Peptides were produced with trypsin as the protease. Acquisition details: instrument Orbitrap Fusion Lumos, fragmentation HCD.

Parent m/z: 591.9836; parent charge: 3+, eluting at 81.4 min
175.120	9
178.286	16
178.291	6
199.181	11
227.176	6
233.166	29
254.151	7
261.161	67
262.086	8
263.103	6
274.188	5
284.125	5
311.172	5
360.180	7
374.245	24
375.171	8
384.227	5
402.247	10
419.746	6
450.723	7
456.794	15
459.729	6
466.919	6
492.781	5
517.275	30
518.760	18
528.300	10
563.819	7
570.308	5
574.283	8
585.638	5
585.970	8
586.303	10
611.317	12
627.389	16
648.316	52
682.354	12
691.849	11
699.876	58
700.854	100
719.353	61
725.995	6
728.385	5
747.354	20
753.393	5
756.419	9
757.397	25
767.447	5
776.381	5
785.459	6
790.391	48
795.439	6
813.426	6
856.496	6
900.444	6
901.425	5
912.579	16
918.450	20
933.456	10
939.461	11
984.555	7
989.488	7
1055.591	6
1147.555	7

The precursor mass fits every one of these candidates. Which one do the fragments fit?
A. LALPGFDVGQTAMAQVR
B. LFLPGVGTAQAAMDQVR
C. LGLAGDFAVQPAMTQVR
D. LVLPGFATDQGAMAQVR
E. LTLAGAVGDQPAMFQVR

B

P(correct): 99%
Interpreted peaks:
y1: 175.120
a2: 233.166
internal PGV: 254.151
b2: 261.161
y2: 274.188
internal PGVG: 311.172
y6^2+: 360.180
b3: 374.245
y3: 402.247
y8-H2O^2+: 450.723
y8^2+: 459.729
y4: 517.275
y11^2+: 574.283
precursor-NH3^3+: 586.303
b6: 627.389
y5: 648.316
y14-H2O^2+: 691.849
y14^2+: 700.854
y6: 719.353
y15^2+: 757.397
b8-H2O: 767.447
b8: 785.459
y7: 790.391
b9: 856.496
y8-H2O: 900.444
y8-NH3: 901.425
y8: 918.450
b10: 984.555
y9: 989.488
b11: 1055.591
y11: 1147.555